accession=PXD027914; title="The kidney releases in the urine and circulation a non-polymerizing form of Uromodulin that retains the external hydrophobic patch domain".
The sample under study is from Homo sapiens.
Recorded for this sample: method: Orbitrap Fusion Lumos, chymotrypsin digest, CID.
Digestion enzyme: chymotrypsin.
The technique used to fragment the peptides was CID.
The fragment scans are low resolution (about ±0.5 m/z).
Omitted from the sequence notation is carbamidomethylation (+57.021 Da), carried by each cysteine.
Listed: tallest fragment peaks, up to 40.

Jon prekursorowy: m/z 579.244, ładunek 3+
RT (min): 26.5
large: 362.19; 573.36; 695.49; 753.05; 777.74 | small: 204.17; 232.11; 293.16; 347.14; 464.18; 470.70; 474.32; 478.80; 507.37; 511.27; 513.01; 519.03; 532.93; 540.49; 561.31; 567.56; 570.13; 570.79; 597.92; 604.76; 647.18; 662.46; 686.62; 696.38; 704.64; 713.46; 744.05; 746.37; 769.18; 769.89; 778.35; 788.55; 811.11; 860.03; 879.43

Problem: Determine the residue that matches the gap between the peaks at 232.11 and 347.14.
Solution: The gap equals 115.03 and corresponds to aspartate (D), which has a residue mass of 115.03.

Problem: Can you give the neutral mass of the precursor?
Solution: First m/z − 1.00728, then × 3: 1734.710 Da.

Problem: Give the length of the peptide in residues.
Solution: Length: 14 residues.

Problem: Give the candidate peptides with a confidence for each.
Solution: CADPCQAHRTLDEY
Reliability: 0.99

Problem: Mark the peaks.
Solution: [(695.49, "y11++"), (753.05, "y12++"), (573.36, "precursor-H2O+++"), (777.74, "b13++"), (713.46, "b12++"), (347.14, "b3"), (788.55, "y13++"), (769.18, "b13-H2O++ or b13-NH3++"), (519.03, "b13+++"), (204.17, "a2"), (232.11, "b2"), (293.16, "y2-H2O"), (470.70, "b8++")]

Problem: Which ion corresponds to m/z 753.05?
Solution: Ion y12++ is the peak at m/z 753.05: the last 12 residues (DPCQAHRTLDEY), charge 2+.

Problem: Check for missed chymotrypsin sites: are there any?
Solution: missed=1; after L11.